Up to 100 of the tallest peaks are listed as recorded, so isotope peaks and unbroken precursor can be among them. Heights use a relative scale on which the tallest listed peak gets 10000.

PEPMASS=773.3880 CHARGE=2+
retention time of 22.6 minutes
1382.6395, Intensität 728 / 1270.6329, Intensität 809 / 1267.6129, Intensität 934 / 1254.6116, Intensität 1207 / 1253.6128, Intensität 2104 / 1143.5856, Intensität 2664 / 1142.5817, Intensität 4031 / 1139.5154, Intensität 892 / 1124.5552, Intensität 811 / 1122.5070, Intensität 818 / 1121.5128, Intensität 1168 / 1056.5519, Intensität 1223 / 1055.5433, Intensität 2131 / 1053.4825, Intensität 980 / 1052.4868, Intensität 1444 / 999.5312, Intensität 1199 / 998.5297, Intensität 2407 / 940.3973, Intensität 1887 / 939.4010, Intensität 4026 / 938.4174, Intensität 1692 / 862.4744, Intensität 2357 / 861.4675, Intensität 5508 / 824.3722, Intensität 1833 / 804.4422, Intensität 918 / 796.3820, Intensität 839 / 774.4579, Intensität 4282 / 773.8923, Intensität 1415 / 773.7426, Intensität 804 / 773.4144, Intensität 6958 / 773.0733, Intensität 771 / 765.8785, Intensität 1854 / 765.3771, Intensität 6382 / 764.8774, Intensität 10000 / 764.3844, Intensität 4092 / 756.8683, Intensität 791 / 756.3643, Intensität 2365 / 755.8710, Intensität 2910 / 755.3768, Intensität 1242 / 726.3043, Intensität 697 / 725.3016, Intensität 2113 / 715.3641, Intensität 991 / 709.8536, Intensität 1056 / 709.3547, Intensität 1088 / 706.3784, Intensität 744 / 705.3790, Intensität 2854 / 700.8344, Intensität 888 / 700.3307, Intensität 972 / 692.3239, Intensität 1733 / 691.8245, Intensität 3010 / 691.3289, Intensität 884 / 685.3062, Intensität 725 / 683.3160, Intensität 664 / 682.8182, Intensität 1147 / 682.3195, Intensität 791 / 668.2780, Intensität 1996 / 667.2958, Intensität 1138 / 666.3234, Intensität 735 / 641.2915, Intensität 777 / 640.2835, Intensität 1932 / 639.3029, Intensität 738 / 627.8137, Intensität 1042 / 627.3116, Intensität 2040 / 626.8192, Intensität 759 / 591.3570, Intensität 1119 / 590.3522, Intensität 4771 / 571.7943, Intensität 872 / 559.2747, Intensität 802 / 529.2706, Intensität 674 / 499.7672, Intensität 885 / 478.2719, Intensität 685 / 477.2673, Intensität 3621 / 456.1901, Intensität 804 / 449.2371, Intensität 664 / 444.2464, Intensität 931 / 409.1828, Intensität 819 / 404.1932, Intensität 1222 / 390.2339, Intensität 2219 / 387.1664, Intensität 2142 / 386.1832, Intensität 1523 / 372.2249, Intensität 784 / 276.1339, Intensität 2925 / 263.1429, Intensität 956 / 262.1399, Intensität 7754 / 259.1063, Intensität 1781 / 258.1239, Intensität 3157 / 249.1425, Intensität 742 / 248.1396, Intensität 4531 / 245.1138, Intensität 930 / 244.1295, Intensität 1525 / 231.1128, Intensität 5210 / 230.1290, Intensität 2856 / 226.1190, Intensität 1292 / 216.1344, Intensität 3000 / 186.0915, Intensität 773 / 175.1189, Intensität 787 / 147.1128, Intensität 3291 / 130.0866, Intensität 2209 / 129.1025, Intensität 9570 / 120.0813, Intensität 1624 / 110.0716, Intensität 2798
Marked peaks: 147.1128 [y1], 262.1399 [y2], 390.2339 [y3], 477.2673 [y4], 590.3522 [y5], 705.3790 [y6], 804.4422 [y7], 861.4675 [y8], 998.5297 [y9], 499.7672 [y9 2+], 1055.5433 [y10], 1142.5817 [y11], 571.7943 [y11 2+], 1270.6329 [y12], 709.3547 [y13 2+], 276.1339 [b2], 404.1932 [b3], 685.3062 [b6], 700.3307 [b13 2+], 129.1025 [y1-H2O], 130.0866 [y1-NH3], 244.1295 [y2-H2O], 245.1138 [y2-NH3], 372.2249 [y3-H2O], 1253.6128 [y12-NH3], 626.8192 [y12-H2O 2+], 627.3116 [y12-NH3 2+], 258.1239 [b2-H2O], 259.1063 [b2-NH3], 386.1832 [b3-H2O], 387.1664 [b3-NH3], 667.2958 [b6-H2O], 668.2780 [b6-NH3], 725.3016 [b7-NH3], 824.3722 [b8-NH3], 938.4174 [b9-H2O], 939.4010 [b9-NH3], 1052.4868 [b10-NH3], 1139.5154 [b11-NH3], 1267.6129 [b12-NH3], 1382.6395 [b13-NH3], 691.3289 [b13-H2O 2+], 691.8245 [b13-NH3 2+], 248.1396 [a2], 764.3844 [precursor-H2O 2+], 764.8774 [precursor-NH3 2+], 216.1344 [int. SK], 409.1828 [int. HGVD], 444.2464 [int. DLSK], 110.0716 [Imm-H], 120.0813 [Imm-F], 249.1425 [a2 iso1], 263.1429 [y2 iso1], 478.2719 [y4 iso1], 591.3570 [y5 iso1], 627.8137 [y12-NH3 2+ iso1], 692.3239 [b13-NH3 2+ iso1], 700.8344 [b13 2+ iso1], 706.3784 [y6 iso1], 709.8536 [y13 2+ iso1], 726.3043 [b7-NH3 iso1], 765.3771 [precursor-NH3 2+ iso1], 765.8785 [precursor-NH3 2+ iso2], 862.4744 [y8 iso1], 940.3973 [b9-NH3 iso1], 999.5312 [y9 iso1], 1053.4825 [b10-NH3 iso1], 1056.5519 [y10 iso1], 1143.5856 [y11 iso1], 1254.6116 [y12-NH3 iso1]
Top candidate: QFQSGHGVDLSKDK (prob. 99%)
Precursor error: +2.0 ppm
Matched intensity: 77%
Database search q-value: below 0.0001
Protein: Chaperone protein DnaK (dnaK, A0ABY6IB50)
Residues: 213-226
Stretches of unproven order: none

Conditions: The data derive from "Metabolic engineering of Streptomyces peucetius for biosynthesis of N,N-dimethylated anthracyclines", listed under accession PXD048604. Species of origin: Streptomyces peucetius subsp. caesius. Protein digestion was performed with trypsin. Which instrument and fragmentation? Q Exactive HF and HCD.